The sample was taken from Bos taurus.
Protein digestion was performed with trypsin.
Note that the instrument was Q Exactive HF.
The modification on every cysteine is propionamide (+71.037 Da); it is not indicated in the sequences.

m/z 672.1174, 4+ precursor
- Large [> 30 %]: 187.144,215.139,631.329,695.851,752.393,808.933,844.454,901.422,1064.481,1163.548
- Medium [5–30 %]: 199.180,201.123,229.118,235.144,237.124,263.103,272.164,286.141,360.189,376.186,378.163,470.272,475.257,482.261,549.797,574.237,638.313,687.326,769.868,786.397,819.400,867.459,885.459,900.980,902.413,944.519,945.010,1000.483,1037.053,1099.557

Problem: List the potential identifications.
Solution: IDGITIGQSLAIIEYLEETRPTPR
How sure: 0.99
Other candidates: none

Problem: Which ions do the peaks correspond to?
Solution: {"470.272": "y4+", "549.797": "y9++", "631.329": "y10++", "695.851": "y11++", "752.393": "y12++", "808.933": "y13++", "844.454": "y14++", "944.519": "y16++", "1037.053": "y18++", "229.118": "b2+", "286.141": "b3+", "885.459": "b9+", "482.261": "b5-H2O+", "867.459": "b9-H2O+", "201.123": "a2+"}
Likely also present: LTYVDFLVYDVLDM[Oxidation]HR/3 at m/z 672.34, with b2+ 215.139, y4+ 574.237, y5+ 687.326, y6+ 786.397, y7+ 901.422, y8+ 1064.481, y9+ 1163.548